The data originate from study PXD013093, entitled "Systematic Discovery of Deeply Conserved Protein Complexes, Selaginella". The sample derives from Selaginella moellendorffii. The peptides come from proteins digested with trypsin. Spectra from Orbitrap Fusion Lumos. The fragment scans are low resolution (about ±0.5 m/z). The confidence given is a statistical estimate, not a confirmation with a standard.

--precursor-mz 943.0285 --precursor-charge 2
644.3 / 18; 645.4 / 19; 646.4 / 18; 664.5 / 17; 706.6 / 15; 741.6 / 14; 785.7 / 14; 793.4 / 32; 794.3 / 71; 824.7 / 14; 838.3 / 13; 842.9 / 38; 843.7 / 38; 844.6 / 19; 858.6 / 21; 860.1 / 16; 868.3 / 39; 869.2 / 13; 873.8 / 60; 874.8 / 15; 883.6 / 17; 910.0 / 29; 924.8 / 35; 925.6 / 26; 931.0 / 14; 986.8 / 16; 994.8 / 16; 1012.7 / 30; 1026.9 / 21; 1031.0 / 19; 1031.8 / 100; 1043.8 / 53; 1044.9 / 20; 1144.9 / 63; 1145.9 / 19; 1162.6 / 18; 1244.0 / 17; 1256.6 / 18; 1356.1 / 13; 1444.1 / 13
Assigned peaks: 1144.9 y11; 873.8 y8; 1043.8 y10; 842.9 b9; 1012.7 b11; 1044.9 y10 13C; 1145.9 y11 13C; 1244.0 y12; 994.8 b11-H2O; 986.8 y9; 874.8 y8 13C; 824.7 b9-H2O; 741.6 b8; 1444.1 y14; 1356.1 b14
Possible peptides: {"IASAVAEVTGLPFVTAPNK": "fairly confident, 90%"}
Modified residues: none | Chemical formula: C86H141N21O26 | Share of listed intensity explained: 38% | Measured neutral mass: 1884.042 Da